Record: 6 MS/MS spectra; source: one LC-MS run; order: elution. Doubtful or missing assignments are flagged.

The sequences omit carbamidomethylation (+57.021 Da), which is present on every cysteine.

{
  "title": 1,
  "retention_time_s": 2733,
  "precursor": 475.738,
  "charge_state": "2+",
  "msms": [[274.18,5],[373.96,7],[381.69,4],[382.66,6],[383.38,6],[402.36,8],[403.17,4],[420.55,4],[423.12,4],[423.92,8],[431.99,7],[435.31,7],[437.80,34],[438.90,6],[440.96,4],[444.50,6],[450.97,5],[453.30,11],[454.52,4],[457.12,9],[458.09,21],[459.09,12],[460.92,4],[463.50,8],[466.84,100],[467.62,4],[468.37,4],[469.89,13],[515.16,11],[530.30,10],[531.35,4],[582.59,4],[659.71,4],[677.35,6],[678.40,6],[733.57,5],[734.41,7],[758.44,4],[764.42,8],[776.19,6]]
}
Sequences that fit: {"AN(+0.98)SFQQVR": "95%"}
Modifications: deamidation on N2
Share of listed intensity explained: 33%
Ions assigned:
y3 402.36
precursor-H2O++ 466.84
y4 530.30
b7-H2O 758.44
y6 764.42

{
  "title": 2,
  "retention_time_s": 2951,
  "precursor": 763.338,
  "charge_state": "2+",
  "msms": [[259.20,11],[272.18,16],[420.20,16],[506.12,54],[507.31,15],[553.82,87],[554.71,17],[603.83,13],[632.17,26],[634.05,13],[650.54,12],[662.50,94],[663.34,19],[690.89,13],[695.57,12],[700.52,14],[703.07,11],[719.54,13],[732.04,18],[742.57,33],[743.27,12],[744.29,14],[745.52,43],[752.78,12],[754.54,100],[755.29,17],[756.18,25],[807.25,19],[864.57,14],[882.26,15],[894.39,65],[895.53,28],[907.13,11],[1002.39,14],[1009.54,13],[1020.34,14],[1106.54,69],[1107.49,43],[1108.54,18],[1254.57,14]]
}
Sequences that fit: {"SDGCPN(+0.98)STSLPHPR": "98%"}
Modifications: deamidation on N6
Share of listed intensity explained: 67%
Ions assigned:
y2 272.18
b4 420.20
y4 506.12
y4 iso1 507.31
y10++ 553.82
b6 632.17
y11++ 634.05
y12++ 662.50
precursor-H2O++ 754.54
y7 807.25
y8 894.39
y8 iso1 895.53
b9 907.13
b10-H2O 1002.39
y9 1009.54
b10 1020.34
y10 1106.54
y10 iso1 1107.49
b12 1254.57

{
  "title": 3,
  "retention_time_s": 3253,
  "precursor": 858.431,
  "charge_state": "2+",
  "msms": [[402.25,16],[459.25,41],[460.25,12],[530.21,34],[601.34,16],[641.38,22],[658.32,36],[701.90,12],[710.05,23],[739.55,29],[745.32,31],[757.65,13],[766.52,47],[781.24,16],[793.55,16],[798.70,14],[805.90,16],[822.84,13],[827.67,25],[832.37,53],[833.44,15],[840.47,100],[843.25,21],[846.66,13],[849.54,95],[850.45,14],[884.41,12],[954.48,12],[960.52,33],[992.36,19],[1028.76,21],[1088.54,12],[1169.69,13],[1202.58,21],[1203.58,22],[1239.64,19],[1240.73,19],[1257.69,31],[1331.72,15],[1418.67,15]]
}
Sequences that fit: {"LALSQN(+0.98)QQSSGAAGPTGK": "55%", "LALSQ(+0.98)NQQSSGAAGPTGK": "40%"}
Ions assigned (best match):
y4 402.25
y5 459.25
y5 iso1 460.25
y6 530.21
y7 601.34
y8-NH3 641.38
y8 658.32
y15++ 710.05
y9 745.32
y16++ 766.52
y10 832.37
y10 iso1 833.44
precursor-H2O++ 849.54
b8 884.41
b9-NH3 954.48
y11 960.52
y12 1088.54
y13 1203.58
b13-H2O 1239.64
b13 1257.69
y14 1331.72
y15 1418.67

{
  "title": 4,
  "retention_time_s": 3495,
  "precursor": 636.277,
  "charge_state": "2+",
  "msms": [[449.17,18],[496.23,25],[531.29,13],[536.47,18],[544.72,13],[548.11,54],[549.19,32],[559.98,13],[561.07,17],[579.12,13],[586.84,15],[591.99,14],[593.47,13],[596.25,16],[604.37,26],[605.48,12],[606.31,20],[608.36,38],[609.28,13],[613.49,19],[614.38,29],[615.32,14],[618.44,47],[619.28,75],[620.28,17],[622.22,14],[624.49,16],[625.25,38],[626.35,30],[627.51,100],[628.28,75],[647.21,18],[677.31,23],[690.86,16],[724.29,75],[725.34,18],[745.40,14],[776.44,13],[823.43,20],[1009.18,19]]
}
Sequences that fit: {"FDDAVVQ(+0.98)SDM(+15.99)K": "99%"}
Modifications: deamidation on Q7 and oxidation on M10
Share of listed intensity explained: 35%
Ions assigned:
b4 449.17
y4 496.23
b5 548.11
y5 625.25
precursor-H2O++ 627.51
b6 647.21
y6 724.29
y6 iso1 725.34
b7 776.44
y7 823.43

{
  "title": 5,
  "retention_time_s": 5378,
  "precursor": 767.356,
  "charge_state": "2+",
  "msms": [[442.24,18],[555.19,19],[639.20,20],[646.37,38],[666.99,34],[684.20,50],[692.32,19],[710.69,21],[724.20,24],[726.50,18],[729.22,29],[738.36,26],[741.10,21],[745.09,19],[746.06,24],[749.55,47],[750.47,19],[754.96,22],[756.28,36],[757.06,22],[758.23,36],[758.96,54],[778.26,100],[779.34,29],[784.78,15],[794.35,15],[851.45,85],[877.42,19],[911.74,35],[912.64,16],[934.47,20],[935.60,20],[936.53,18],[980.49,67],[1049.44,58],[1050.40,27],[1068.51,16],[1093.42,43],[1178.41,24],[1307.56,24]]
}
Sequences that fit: {"ELLEN(+0.98)GVSDGEWGK": "90%"}
Modifications: deamidation on N5
Share of listed intensity explained: 35%
Ions assigned:
b6-H2O 639.20
y12++ 646.37
b7-H2O 738.36
b7 756.28
precursor-H2O++ 758.23
y7 778.26
y7 iso1 779.34
y8 877.42
y9 934.47
y10 1049.44
y10 iso1 1050.40
y11 1178.41

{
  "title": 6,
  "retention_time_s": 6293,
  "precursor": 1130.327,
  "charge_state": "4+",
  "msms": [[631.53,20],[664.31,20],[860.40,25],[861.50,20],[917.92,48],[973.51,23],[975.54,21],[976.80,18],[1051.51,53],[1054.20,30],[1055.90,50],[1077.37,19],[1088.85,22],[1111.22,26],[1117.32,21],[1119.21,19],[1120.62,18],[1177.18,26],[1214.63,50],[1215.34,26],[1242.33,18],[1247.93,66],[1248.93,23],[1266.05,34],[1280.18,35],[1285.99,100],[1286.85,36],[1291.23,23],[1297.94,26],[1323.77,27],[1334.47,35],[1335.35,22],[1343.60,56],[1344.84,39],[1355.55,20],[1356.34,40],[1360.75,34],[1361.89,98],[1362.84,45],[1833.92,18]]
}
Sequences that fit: {"VGDTFILNLQAVGIPAPTFSHYYYMIISRGQIMAMSREAR via the M+1 peak": "50%"}
Ions assigned:
b8 860.40
b9 973.51
y18++ 1088.85
b24++ 1334.47
y22++ 1355.55

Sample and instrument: Taxon: Mus musculus. Recorded for this sample: material: brain HA immunoprecipitate, HA-MOP gel band; genotype: HA-MOP knock-in (HA-tagged Oprm1); treatment: fentanyl; dose: 300 µg/kg i.p; time: 15 min; extract: anti-HA immunoprecipitation, in-gel tryptic digest. The proteins were cleaved with trypsin. Instrument and fragmentation method: LTQ Orbitrap Velos, CID. Low-resolution MS/MS; allow 0.5 m/z on fragment masses.